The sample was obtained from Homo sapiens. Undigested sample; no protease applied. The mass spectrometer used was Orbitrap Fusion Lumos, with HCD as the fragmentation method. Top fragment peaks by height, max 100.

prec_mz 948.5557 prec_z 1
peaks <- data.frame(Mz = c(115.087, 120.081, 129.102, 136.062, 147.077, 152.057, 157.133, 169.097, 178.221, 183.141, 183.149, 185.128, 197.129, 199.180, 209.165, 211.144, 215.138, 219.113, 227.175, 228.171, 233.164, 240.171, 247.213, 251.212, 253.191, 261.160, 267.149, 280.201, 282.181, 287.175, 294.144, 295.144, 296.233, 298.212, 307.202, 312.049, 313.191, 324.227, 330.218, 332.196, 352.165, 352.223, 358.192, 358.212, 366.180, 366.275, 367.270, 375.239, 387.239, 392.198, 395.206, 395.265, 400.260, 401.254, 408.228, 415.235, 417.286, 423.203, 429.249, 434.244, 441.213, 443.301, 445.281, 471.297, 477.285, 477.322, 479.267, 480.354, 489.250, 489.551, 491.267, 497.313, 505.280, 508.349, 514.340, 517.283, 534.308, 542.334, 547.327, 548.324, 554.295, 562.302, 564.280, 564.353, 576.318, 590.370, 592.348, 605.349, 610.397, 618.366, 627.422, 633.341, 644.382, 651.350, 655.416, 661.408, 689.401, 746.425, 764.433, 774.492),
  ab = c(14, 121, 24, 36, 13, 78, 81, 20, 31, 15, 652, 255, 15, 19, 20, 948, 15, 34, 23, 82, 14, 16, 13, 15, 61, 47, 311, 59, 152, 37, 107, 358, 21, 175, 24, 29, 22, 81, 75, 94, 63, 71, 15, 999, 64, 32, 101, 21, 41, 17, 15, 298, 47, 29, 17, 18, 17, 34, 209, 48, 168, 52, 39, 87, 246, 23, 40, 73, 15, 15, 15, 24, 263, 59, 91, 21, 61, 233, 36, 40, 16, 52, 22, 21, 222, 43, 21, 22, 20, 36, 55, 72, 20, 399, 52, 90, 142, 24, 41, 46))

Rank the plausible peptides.
1) ALLPIFFGA (0.99)

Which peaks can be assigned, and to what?
imm(F) at 120.081 | y(2) at 147.077 | a(2) at 157.133 | b(2) at 185.128 | y(3) at 294.144 | b(3) at 298.212 | a(4) at 367.270 | b(4) at 395.265 | y(4)-H2O at 423.203 | y(4) at 441.213 | a(5) at 480.354 | b(5) at 508.349 | y(5) at 554.295 | a(6) at 627.422 | y(6) at 651.350 | b(6) at 655.416 | y(7) at 764.433

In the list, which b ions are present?
b2, b3, b4, b5 and b6.

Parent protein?
Signal peptide peptidase (HM13, Q8TCT9), residues 43 to 51.